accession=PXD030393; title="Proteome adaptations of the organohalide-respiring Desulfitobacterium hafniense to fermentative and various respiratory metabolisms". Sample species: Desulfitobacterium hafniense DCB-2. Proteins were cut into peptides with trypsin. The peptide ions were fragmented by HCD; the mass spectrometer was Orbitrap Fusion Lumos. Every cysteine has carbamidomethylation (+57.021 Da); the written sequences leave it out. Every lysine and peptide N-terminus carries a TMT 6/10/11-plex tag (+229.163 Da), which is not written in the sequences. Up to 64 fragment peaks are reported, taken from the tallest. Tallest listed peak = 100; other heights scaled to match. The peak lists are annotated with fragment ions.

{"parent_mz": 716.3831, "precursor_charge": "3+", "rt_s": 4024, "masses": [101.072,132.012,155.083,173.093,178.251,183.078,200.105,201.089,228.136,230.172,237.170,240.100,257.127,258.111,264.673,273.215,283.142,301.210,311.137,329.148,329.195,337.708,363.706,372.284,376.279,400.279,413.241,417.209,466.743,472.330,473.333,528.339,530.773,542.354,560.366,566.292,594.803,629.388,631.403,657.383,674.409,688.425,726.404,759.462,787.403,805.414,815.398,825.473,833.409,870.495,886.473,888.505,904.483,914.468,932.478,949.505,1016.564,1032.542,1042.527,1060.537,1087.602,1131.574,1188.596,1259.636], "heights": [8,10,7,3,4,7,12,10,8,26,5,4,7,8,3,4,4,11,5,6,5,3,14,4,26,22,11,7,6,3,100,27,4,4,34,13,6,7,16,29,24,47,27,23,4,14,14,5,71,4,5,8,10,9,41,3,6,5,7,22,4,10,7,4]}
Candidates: unknown
Observed mass: 2146.127 Da